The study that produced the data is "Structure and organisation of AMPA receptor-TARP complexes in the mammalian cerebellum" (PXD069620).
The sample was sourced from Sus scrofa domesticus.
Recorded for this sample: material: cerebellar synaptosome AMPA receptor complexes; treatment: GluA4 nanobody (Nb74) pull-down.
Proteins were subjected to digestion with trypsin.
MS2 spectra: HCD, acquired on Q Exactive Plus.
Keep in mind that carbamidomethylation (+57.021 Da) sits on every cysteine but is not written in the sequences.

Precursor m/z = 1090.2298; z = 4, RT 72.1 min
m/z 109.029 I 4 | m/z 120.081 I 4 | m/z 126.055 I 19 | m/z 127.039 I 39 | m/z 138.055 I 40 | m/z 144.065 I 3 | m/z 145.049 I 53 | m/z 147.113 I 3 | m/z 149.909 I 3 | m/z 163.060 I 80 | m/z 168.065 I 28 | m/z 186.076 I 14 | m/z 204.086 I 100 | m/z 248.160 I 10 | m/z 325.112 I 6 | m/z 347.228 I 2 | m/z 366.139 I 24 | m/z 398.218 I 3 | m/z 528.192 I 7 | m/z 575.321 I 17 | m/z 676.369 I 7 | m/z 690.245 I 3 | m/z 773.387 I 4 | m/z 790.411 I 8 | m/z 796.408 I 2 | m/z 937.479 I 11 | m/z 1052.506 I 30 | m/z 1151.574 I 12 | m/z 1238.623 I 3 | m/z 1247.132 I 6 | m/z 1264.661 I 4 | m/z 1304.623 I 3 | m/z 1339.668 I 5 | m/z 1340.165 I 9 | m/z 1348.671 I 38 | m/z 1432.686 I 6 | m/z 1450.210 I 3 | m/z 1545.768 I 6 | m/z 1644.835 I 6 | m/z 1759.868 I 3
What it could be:
1) FIHGGAN[+1864.6342]VTGFQLVDFNTPMVTK [0.90]
Modifications: an N-glycan of composition HexNAc2Hex9 on N7 | Formula: C184H289N31O87S | Error: +0.9 ppm | Intensity explained: 61% | Neutral mass: 4356.890 Da | Stretches of unproven order: F1-H3, G4-V8, T9-Q12, P19-M20
Assigned peaks:
m/z 109.029 I 4 [unassigned] | m/z 120.081 I 4 [immonium F] | m/z 126.055 I 19 [unassigned] | m/z 127.039 I 39 [unassigned] | m/z 138.055 I 40 [oxonium HexNAc fragment] | m/z 144.065 I 3 [oxonium HexNAc fragment] | m/z 145.049 I 53 [unassigned] | m/z 147.113 I 3 [y1] | m/z 149.909 I 3 [unassigned] | m/z 163.060 I 80 [unassigned] | m/z 168.065 I 28 [oxonium HexNAc-2H2O] | m/z 186.076 I 14 [oxonium HexNAc-H2O] | m/z 204.086 I 100 [oxonium HexNAc] | m/z 248.160 I 10 [y2] | m/z 325.112 I 6 [unassigned] | m/z 347.228 I 2 [y3] | m/z 366.139 I 24 [oxonium HexHexNAc] | m/z 398.218 I 3 [b3] | m/z 528.192 I 7 [oxonium Hex2HexNAc] | m/z 575.321 I 17 [y5] | m/z 676.369 I 7 [y6] | m/z 690.245 I 3 [unassigned] | m/z 773.387 I 4 [y7-NH3] | m/z 790.411 I 8 [y7] | m/z 796.408 I 2 [b8] | m/z 937.479 I 11 [y8] | m/z 1052.506 I 30 [y9] | m/z 1151.574 I 12 [y10] | m/z 1238.623 I 3 [unassigned] | m/z 1247.132 I 6 [Y0²⁺] | m/z 1264.661 I 4 [y11] | m/z 1304.623 I 3 [unassigned] | m/z 1339.668 I 5 [unassigned] | m/z 1340.165 I 9 [unassigned] | m/z 1348.671 I 38 [Y1²⁺] | m/z 1432.686 I 6 [unassigned] | m/z 1450.210 I 3 [Y2²⁺] | m/z 1545.768 I 6 [unassigned] | m/z 1644.835 I 6 [unassigned] | m/z 1759.868 I 3 [unassigned]